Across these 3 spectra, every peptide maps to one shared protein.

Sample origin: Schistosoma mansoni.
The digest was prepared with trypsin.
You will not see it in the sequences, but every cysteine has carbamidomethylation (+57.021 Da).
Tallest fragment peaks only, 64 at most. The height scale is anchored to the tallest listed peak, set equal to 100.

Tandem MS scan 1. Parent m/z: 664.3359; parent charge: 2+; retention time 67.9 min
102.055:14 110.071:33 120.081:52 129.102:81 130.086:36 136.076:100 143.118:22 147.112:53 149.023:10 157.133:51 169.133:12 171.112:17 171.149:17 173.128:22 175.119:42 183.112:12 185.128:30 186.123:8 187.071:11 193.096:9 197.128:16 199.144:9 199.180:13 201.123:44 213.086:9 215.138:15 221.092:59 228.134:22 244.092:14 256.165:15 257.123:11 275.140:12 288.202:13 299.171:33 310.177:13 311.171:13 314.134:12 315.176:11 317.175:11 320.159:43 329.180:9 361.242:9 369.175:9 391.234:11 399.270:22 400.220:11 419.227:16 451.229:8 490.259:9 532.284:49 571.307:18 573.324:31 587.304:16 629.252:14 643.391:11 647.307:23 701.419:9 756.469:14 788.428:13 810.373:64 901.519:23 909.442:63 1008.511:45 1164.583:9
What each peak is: 175.119 [y1] | 532.284 [y5] | 647.307 [y6] | 810.373 [y7] | 909.442 [y8] | 1008.511 [y9] | 221.092 [b2] | 320.159 [b3] | 419.227 [b4] | 315.176 [y3-H2O] | 193.096 [a2] | 391.234 [a4] | 256.165 [internal GVV] | 136.076 [imm Y]
Plausible peptides:
1. YGVVVYDQATGR (prob. 99%)

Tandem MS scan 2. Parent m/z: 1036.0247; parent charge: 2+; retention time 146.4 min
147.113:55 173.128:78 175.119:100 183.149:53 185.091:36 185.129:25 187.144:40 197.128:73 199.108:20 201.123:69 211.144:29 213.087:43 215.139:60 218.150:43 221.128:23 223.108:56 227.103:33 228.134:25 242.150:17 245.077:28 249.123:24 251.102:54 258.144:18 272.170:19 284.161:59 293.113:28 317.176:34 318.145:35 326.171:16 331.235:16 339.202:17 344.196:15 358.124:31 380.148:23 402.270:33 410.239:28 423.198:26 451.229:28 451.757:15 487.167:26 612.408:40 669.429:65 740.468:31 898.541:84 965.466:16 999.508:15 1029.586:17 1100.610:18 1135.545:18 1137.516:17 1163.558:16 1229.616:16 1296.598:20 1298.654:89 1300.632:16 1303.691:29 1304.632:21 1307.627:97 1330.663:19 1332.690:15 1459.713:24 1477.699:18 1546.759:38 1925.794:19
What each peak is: 147.113 [y1] | 218.150 [y2] | 331.235 [y3] | 402.270 [y4] | 612.408 [y6] | 669.429 [y7] | 740.468 [y8] | 898.541 [y10] | 1029.586 [y11] | 1100.610 [y12] | 215.139 [b2] | 201.123 [y2-NH3] | 197.128 [b2-H2O] | 344.196 [b3-H2O] | 187.144 [a2] | 339.202 [internal AGPI] | 380.148 [internal SYE]
Plausible peptides:
1. ITFSYETEAMGTAGPIALAK (prob. 99%)

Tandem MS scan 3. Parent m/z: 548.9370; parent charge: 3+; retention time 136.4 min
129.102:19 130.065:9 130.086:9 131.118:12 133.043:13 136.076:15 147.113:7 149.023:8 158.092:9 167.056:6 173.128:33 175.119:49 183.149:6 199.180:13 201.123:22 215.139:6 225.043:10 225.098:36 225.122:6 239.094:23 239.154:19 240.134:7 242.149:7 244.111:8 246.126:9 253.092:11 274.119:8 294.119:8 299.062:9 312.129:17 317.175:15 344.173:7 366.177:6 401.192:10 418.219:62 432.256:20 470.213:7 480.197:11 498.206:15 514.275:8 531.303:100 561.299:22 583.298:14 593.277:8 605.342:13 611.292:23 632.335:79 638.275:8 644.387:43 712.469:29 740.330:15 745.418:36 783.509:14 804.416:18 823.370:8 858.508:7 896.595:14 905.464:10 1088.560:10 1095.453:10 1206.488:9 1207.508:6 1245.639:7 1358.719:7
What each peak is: 175.119 [y1] | 418.219 [y3] | 531.303 [y4] | 644.387 [y5] | 804.416 [y6] | 905.464 [y7] | 225.098 [b2] | 312.129 [b3] | 498.206 [b4] | 611.292 [b5] | 740.330 [b6] | 158.092 [y1-NH3] | 344.173 [y2-NH3] | 401.192 [y3-NH3] | 514.275 [y4-NH3] | 294.119 [b3-H2O] | 480.197 [b4-H2O] | 593.277 [b5-H2O] | 823.370 [b7-H2O] | 470.213 [a4] | 583.298 [a5] | 274.119 [internal SW] | 133.043 [imm C(cam)]
Plausible peptides:
1. SHSWLETCIIGWR (prob. 99%)

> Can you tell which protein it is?
mannose-1-phosphate guanylyltransferase (A0A3Q0KDS2).

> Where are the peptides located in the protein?
ITFSYETEAMGTAGPIALAK (78-97), YGVVVYDQATGR (147-158), SHSWLETCIIGWR (303-315).

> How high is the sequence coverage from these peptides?
12% of the sequence (45 out of 364 residues).